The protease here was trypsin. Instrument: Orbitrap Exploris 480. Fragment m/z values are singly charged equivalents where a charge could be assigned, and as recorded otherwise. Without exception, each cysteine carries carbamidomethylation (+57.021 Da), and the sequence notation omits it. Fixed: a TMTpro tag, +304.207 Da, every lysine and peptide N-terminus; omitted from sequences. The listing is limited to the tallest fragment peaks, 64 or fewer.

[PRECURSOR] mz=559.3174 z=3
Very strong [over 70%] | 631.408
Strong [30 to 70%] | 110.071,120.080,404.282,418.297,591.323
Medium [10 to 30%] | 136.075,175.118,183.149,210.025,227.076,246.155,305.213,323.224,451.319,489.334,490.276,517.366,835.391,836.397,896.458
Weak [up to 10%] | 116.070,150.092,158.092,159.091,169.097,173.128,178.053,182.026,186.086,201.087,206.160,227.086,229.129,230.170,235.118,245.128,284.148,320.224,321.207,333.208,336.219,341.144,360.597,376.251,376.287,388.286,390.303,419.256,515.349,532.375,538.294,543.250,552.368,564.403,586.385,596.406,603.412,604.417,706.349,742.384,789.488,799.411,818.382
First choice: VINPIEDTPAFR
Probability correct: 95%
Calculated mass: 1674.9266 Da
Precursor error: +2.3 ppm
Matched intensity: 46%
Bond coverage: 8 of 11
Order not fixed by the main ion series: P4-I5, P9-F11
Matched peaks: 175.118 (y(1)), 490.276 (y(4)), 591.323 (y(5)), 706.349 (y(6)), 835.391 (y(7)), 404.282 (b(1)), 517.366 (b(2)), 631.408 (b(3)), 158.092 (y(1)-NH3), 376.287 (a(1)), 603.412 (a(3)), 169.097 (int PA), 120.080 (Imm-F), 305.213 (whole tag)